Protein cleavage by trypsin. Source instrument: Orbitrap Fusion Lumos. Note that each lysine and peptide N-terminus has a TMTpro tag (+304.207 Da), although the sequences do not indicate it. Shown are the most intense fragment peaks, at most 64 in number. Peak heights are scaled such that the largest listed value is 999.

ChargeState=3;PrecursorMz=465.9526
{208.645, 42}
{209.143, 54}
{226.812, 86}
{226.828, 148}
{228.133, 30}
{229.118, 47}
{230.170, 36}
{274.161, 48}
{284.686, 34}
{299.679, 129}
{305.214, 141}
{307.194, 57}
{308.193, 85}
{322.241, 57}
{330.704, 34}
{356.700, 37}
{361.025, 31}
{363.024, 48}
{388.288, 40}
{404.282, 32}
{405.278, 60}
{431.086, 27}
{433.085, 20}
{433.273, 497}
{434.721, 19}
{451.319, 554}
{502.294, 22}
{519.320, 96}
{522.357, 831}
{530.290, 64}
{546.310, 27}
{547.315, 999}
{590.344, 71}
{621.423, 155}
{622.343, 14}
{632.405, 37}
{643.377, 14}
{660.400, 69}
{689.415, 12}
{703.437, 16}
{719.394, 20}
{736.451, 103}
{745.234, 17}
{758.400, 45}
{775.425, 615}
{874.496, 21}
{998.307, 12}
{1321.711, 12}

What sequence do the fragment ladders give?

From precursor m/z 465.9526 and charge 3+, the neutral mass comes to 1394.836 Da.

y series, read from the C-terminus, starting from water plus a proton (19.018):
y1 451.319: +432.301 = K(+304.21)
y2 522.357: +71.038 = A
y3 621.423: +99.066 = V
y4 736.451: +115.028 = D
From the final y ion to the full peptide (MH+): 659.39 = an open gap

b series, N-terminal end first, starting from the mass of a proton (1.007):
b1 433.273: +432.266 = Q with the terminal +304.21
b2 547.315: +114.042 = N
b3 660.400: +113.085 = L/I
b4 775.425: +115.025 = D
b5 874.496: +99.071 = V
Between the last b ion and the whole peptide (MH+ - H2O): 503.34 = a gap that may be A + K(+304.21) (this step gives no order)

Peptide match QNLDVAK; calc. mass 1394.838 Da. These steps cannot tell L from I.

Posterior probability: 99%
Assignments: 228.133 NL internal | 229.118 LD internal | 305.214 intact tag | 405.278 a1 | 433.273 b1 | 451.319 y1 | 519.320 a2 | 522.357 y2 | 530.290 b2-NH3 | 547.315 b2 | 621.423 y3 | 632.405 a3 | 643.377 b3-NH3 | 660.400 b3 | 736.451 y4 | 758.400 b4-NH3 | 775.425 b4 | 874.496 b5